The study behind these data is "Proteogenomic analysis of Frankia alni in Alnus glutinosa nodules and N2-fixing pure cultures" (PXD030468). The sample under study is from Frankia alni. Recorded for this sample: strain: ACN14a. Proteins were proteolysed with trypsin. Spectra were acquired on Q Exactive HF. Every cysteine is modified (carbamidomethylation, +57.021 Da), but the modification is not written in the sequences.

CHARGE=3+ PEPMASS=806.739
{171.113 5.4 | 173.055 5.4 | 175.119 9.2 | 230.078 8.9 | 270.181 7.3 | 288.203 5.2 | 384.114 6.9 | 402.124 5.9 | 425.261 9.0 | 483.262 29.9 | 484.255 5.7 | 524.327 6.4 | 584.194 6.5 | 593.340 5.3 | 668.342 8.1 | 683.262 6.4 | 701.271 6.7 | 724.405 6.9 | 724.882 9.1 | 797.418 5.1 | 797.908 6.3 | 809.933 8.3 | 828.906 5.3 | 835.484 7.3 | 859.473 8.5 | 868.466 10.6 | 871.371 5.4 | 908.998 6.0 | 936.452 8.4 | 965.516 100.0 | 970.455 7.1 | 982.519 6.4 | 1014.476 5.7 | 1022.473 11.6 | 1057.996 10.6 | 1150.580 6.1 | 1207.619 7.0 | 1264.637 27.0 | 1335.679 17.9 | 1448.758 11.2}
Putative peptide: GDGGDAEVVAVLAGGGQPGSAEVHLR (prob. 99%)
Modified residues: none; Bonds covered: 19 of 25; Species: Frankia alni; Stretches of unproven order: G1-D2, G4-D5, A6-E7, G16-Q17, G19-S20, A21-E22
Ions assigned: 171.113 [int(VA)] | 173.055 [b2] | 175.119 [y1] | 230.078 [b3] | 270.181 [int(VVA)] | 288.203 [y2] | 384.114 [b5-H2O] | 402.124 [b5] | 425.261 [y3] | 483.262 [y9++] | 524.327 [y4] | 584.194 [b7-H2O] | 668.342 [y14++] | 683.262 [b8-H2O] | 701.271 [b8] | 724.405 [y6] | 724.882 [y15++] | 809.933 [y17++] | 859.473 [y18++] | 868.466 [y8] | 871.371 [b10] | 908.998 [y19++] | 965.516 [y9] | 970.455 [b11] | 1150.580 [y11] | 1207.619 [y12] | 1264.637 [y13] | 1335.679 [y14] | 1448.758 [y15]